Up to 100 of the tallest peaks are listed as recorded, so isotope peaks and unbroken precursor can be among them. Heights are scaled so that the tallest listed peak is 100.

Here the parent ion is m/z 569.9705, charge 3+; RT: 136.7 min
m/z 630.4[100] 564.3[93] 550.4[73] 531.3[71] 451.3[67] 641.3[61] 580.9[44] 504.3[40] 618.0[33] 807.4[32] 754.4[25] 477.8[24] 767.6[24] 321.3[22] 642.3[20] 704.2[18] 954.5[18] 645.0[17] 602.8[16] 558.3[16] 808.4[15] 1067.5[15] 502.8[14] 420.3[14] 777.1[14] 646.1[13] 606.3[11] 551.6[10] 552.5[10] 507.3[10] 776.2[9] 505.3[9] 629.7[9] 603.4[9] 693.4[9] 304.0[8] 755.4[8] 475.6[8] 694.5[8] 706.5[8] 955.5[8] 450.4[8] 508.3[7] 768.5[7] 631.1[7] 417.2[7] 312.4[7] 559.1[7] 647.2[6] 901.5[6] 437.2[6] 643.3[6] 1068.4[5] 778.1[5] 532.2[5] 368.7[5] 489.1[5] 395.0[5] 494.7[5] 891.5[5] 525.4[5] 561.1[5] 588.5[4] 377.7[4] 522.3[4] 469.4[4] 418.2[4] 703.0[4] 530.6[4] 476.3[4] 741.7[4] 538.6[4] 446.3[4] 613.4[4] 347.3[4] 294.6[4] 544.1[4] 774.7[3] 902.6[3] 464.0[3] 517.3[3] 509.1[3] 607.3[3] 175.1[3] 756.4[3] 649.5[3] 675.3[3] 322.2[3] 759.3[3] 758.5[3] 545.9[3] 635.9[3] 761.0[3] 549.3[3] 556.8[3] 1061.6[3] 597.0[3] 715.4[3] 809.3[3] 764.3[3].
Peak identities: 564.3 (p-H2O+++); 451.3 (y7++); 641.3 (y5); 504.3 (y4); 807.4 (b5); 754.4 (y6); 477.8 (b6++); 767.6 (b11++); 321.3 (y5++); 642.3 (y5 13C); 954.5 (b6); 645.0 (y11++); 602.8 (b8++); 808.4 (b5 13C); 1067.5 (b7); 420.3 (b1); 606.3 (b3); 507.3 (b2); 505.3 (y4 13C); 693.4 (b4); 755.4 (y6 13C); 955.5 (b6 13C); 417.2 (y3); 901.5 (y7); 1068.4 (b7 13C); 377.7 (y6++); 703.0 (b10++); 902.6 (y7 13C); 607.3 (b3 13C); 175.1 (y1); 675.3 (b4-H2O)
Best hit: [TMTpro]-N[Deamidated]SVSNFLHSLER
Assignment confidence: almost certain
PTMs: a TMTpro tag on the N-terminus and deamidation on N1; Elemental formula: C68[13C]7H119N19[15N]2O24; Monoisotopic mass: 1706.8912 Da; Precursor mass error: -0.9 ppm; Backbone bonds with an ion: 11 of 11; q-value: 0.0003; Source protein: Acetyl-CoA carboxylase 1 (ACACA, Q13085); Protein's organism: Homo sapiens; Residues whose order the peaks leave open: none

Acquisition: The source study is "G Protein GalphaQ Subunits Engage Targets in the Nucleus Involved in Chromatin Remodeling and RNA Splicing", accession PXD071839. The sample was obtained from Homo sapiens. Biotin labeling (500 µM, 1 h), streptavidin pulldown, on-bead trypsin digestion, TMT10plex labeling, high-pH reversed-phase fractionation into 8 fractions; nano-LC C18 on Orbitrap Fusion with multinotch SPS-MS3; Proteome Discoverer 2.4. Experimental condition: strain: HEK293A; material: cells; extract: streptavidin pulldown of biotinylated proteins; multiplexed conditions: Galphaq(Q209L)-TurboID, Galphaq(wild type)-TurboID, TurboID-CaaX control. The digest was prepared with trypsin. The instrument was Orbitrap Fusion, and the fragmentation method was CID. Fragment m/z values are accurate only to about 0.5.